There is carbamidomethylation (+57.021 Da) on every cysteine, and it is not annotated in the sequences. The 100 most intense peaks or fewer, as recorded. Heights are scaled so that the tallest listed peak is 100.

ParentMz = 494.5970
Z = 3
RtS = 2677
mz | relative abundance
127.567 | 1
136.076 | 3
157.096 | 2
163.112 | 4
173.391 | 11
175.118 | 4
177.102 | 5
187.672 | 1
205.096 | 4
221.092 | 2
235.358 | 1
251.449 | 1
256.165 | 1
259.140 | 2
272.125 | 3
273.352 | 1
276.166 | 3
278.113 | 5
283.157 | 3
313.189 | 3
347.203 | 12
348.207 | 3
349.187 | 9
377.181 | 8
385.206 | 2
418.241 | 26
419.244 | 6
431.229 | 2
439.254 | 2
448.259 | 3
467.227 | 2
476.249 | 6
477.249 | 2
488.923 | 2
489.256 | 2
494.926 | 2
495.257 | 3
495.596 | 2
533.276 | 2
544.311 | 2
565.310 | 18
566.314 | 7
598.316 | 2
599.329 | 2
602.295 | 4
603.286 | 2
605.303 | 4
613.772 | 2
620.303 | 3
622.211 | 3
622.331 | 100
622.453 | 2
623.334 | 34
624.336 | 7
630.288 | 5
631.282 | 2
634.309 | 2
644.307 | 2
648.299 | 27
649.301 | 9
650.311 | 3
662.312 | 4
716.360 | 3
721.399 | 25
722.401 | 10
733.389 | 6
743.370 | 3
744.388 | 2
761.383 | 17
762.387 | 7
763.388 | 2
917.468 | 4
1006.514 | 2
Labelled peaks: 175.118 -> y1 +R; 276.166 -> y2 +T; 347.203 -> y3 +A; 418.241 -> y4 +A; 565.310 -> y5 +F; 283.157 -> y5 2+; 622.331 -> y6 +G; 721.399 -> y7 +V; 221.092 -> b2 +YG; 278.113 -> b3 +G; 377.181 -> b4 +V; 476.249 -> b5 +V; 533.276 -> b6 +G; 648.299 -> b7 +D; 761.383 -> b8 +I; 917.468 -> b10 +VG; 259.140 -> y2-NH3; 605.303 -> y6-NH3; 630.288 -> b7-H2O; 743.370 -> b8-H2O; 349.187 -> a4; 620.303 -> a7; 733.389 -> a8; 488.923 -> precursor-NH3 3+; 157.096 -> int GV; 177.102 -> int GF-CO; 205.096 -> int GF; 256.165 -> int GVV; 272.125 -> int VGD; 313.189 -> int GGVV; 385.206 -> int VGDI; 136.076 -> immonium Y; 348.207 -> y3 13C; 419.244 -> y4 13C; 477.249 -> b5 13C; 489.256 -> precursor-NH3 3+ 13C; 566.314 -> y5 13C; 623.334 -> y6 13C; 624.336 -> y6 13C2; 649.301 -> b7 13C; 722.401 -> y7 13C; 762.387 -> b8 13C; 763.388 -> b8 13C2
Top hit: YGGVVGDIVGFAATR 0.99
PTMs: none
Share of listed intensity explained: 85%
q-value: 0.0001

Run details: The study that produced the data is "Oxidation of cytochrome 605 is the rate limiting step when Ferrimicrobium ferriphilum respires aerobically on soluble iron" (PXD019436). Species: Ferrimicrobium acidiphilum DSM 19497. The study asks which respiratory proteins let the acidophilic actinobacterium Ferrimicrobium acidiphilum oxidise extracellular ferrous iron, combining in situ absorbance kinetics on intact cells with genomic and proteomic analysis. For the proteome, a single cell pellet was digested and fractionated offline into 12 fractions, each analysed by LC-MS/MS. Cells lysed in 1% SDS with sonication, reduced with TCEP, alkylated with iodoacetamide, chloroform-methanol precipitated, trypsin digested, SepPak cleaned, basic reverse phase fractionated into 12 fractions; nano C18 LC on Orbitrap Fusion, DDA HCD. Conditions of this sample: run type: fraction series; strain: DSM 19497; material: cells; fraction: basic reverse phase fraction 02. Protein cleavage by trypsin. The instrument was Orbitrap Fusion, and the fragmentation method was HCD.